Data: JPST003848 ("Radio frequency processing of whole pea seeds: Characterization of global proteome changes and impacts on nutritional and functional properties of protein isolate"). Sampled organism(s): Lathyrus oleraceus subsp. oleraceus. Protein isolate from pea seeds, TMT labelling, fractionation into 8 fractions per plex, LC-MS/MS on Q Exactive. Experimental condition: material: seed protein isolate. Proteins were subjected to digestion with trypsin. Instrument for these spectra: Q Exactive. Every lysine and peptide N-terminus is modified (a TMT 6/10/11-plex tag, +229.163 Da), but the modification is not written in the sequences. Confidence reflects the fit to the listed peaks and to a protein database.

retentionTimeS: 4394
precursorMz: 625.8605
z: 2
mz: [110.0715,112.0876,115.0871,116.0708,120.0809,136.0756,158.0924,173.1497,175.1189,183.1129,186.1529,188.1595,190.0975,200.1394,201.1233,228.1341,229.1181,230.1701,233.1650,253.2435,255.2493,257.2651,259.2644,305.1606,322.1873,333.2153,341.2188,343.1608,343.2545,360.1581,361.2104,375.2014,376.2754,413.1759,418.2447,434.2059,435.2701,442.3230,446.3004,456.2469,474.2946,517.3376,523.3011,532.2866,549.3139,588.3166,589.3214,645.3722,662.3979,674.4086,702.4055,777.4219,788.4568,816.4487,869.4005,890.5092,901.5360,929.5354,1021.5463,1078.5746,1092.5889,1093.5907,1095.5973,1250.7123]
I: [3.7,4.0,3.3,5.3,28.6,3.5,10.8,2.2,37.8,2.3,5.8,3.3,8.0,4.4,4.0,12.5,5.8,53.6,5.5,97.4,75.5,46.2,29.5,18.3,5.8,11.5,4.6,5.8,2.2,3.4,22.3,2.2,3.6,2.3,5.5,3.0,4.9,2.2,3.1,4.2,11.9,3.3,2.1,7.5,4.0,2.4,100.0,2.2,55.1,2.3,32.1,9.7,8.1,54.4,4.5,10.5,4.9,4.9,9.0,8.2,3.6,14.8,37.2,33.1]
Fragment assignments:
  175.1189 y1
  322.1873 y2
  435.2701 y3
  549.3139 y4
  662.3979 y5
  777.4219 y6
  890.5092 y7
  361.2104 b1
  474.2946 b2
  589.3214 b3
  702.4055 b4
  816.4487 b5
  929.5354 b6
  158.0924 y1-NH3
  305.1606 y2-NH3
  418.2447 y3-NH3
  532.2866 y4-NH3
  645.3722 y5-NH3
  333.2153 a1
  446.3004 a2
  674.4086 a4
  788.4568 a5
  901.5360 a6
  1250.7123 precursor
  200.1394 internal IN-CO
  201.1233 internal LD-CO
  228.1341 internal IN
  229.1181 internal LD
  341.2188 internal INL
  343.1608 internal DIN
  375.2014 internal NLF
  456.2469 internal LDIN
  112.0876 R-NH3 immonium
  120.0809 F immonium
  230.1701 tag ion
Proposed sequence: MLDINLFR (very strong, 99%)
Modified residues: only the fixed ones | Error: +0.7 ppm | Backbone bonds with an ion: 7 of 7 | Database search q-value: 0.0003 | Source protein: serine--tRNA ligase (KIW84_064047, A0A9D5AAJ3) | Observed mass: 1249.706 Da